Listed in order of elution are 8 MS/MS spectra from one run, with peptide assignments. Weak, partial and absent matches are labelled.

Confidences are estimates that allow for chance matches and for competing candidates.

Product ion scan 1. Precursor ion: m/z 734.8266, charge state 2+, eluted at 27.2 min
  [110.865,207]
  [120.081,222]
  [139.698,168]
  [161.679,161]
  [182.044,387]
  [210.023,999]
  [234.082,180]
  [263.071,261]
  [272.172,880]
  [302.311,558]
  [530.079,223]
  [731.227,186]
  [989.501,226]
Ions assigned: y2 at 272.172, y9 at 989.501, b2 at 263.071
Likeliest peptide: DM(ox)SEPIASAYDPR as its M+1 isotope (75%); or other (25%)

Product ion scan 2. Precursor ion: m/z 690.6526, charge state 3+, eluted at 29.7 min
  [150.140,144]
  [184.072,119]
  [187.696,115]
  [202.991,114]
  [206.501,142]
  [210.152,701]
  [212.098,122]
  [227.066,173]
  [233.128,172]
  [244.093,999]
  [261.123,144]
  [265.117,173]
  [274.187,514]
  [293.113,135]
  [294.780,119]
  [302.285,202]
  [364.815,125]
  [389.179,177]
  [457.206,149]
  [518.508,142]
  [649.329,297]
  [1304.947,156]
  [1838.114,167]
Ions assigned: y2 at 274.187, y5 at 649.329, b2 at 244.093, b2-NH3 at 227.066, int(QPY) at 389.179
Likeliest peptide: DQIQPYQQTGM(ox)NPYDVR as its M+1 isotope (60%); or other (40%)

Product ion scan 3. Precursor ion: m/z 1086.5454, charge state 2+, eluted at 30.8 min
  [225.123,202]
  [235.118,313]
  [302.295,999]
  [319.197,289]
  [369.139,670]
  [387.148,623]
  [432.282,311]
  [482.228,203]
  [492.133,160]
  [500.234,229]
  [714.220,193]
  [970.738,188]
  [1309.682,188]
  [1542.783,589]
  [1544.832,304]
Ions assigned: y3 at 319.197, y4 at 432.282, b3 at 387.148, b4 at 500.234, b3-H2O at 369.139, b4-H2O at 482.228, int(PH) at 235.118
Likeliest peptide: EEQIEPHYNTFTHILATK as its M+1 isotope (90%)
Elemental formula: C98H147N25O31
Calculated monoisotopic mass: 2170.0695 Da
Explained intensity: 48%
Bonds covered: 4 of 17
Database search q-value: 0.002
Species: Rhizopus oryzae

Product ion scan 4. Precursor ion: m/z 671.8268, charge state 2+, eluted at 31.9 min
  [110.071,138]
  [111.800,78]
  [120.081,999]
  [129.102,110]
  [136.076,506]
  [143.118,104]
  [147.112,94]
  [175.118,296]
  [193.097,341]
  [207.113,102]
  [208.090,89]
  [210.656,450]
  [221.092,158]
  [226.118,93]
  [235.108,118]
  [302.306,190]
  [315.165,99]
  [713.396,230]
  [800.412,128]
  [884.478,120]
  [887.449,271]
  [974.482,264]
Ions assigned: y1 at 175.118, y6 at 713.396, y7 at 800.412, y8 at 887.449, y9 at 974.482, b2 at 221.092, a2 at 193.097, int(FS-CO) at 207.113, int(FS) at 235.108, imm(F) at 120.081, imm(Y) at 136.076
Likeliest peptide: GYFSSSPNVLDR as its M+1 isotope (99%)
Elemental formula: C59H88N16O20
Calculated monoisotopic mass: 1340.6361 Da
Explained intensity: 69%
Bonds covered: 6 of 11
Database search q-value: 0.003
Species: Rhizopus oryzae

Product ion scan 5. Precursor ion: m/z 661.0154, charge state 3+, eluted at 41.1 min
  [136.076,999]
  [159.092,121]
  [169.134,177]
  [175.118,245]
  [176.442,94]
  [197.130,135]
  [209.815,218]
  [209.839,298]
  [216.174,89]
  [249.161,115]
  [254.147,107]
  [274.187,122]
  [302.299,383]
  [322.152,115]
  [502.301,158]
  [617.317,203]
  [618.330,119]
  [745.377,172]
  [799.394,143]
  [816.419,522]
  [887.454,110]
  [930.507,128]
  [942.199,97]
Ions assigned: y1 at 175.118, y2 at 274.187, y4 at 502.301, y5 at 617.317, y6 at 745.377, b8 at 816.419, b9 at 887.454, b8-NH3 at 799.394, int(PVG) at 254.147, imm(Y) at 136.076
Likeliest peptide: IGQYTPVGAYLAQDEVVR as its M+2 isotope (90%)
Elemental formula: C89H139N23O28
Calculated monoisotopic mass: 1978.0160 Da
Explained intensity: 57%
Bonds covered: 7 of 17

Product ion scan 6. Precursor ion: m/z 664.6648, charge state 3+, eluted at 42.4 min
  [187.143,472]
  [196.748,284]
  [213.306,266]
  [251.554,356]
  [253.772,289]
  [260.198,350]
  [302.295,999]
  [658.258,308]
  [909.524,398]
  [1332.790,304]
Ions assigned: nothing assigned
Likeliest peptide: no peptide assigned

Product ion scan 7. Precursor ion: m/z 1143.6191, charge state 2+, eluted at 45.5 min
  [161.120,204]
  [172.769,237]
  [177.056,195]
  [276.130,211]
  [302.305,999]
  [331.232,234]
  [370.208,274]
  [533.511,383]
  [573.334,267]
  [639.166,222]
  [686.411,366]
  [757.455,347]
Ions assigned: y3 at 331.232, y5 at 573.334, y6 at 686.411, y7 at 757.455, b4 at 370.208
Likeliest peptide: LQGAFQANDLTQQIALQNALK as its M+1 isotope (90%)
Elemental formula: C100H165N29O32
Calculated monoisotopic mass: 2284.2175 Da
Explained intensity: 38%
Bonds covered: 5 of 20
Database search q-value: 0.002
Species: Rhizopus oryzae

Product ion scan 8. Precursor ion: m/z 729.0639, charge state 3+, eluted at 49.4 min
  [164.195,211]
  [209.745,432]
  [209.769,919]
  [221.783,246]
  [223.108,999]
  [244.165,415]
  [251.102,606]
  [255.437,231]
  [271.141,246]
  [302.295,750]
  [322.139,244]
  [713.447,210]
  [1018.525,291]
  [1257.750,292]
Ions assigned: y2 at 244.165, b2 at 251.102, b3 at 322.139, a2 at 223.108
Likeliest peptide: SYAFLDINPLSEGHALVIPK as its M+1 isotope (60%); or other (40%)

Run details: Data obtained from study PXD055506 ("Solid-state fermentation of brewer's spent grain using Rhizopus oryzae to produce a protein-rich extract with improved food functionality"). The study's record names Hordeum vulgare and Rhizopus arrhizus. The sample: treatment: solid-state fermentation with Rhizopus oryzae; material: brewer's spent grain. The proteins underwent trypsin digestion. How were the spectra acquired? On Q Exactive HF, using HCD.